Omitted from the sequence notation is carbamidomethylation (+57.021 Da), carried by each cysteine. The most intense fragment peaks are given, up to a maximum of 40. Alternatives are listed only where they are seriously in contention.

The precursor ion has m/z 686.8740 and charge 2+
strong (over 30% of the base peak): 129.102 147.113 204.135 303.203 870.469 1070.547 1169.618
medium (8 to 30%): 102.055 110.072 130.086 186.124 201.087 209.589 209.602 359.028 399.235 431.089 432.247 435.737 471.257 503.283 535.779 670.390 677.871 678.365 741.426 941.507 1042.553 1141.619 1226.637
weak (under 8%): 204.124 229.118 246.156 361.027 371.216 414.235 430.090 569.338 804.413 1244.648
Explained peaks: y1 +K = 147.113, y2 +G = 204.135, y3 +V = 303.203, y4 +E = 432.247, y5 +A = 503.283, y8 +TAE = 804.413, b3 +RIE = 399.235, b5 +GI = 569.338, b6 +T = 670.390, b7 +A = 741.426, b7(2+) = 371.216, b8 +E = 870.469, b8(2+) = 435.737, b9 +A = 941.507, b9(2+) = 471.257, b10 +E = 1070.547, b10(2+) = 535.779, b11 +V = 1169.618, b12 +G = 1226.637, y1-H2O = 129.102, y1-NH3 = 130.086, y2-H2O = 186.124, y4-H2O = 414.235, a10 = 1042.553, a11 = 1141.619, precursor-H2O(2+) = 677.871, precursor-NH3(2+) = 678.365, int(AE) = 201.087, int(EV) = 229.118, E immonium = 102.055
Best match: RIEGITAEAEVGK (confidence 99%)
Mods: none | Formula: C58H101N17O21 | Monoisotopic mass: 1371.7358 Da | Precursor error: -1.7 ppm | Bonds covered: 9 of 12 | Measured neutral mass: 1371.733 Da | Residues the ladder does not order: R1-E3, G4-I5

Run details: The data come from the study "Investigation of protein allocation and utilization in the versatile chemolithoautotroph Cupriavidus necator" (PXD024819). This one is from Cupriavidus necator H16. Experimental condition: strain: H16 (DSM 428); genome: GCA_000009285.2; material: whole cells; setting: chemostat steady state; medium: minimal medium, ammonium limitation (fructose carbon source); dilution rate: 0.25 per hour. Digestion of the proteins employed trypsin. Instrument: Q Exactive HF, HCD.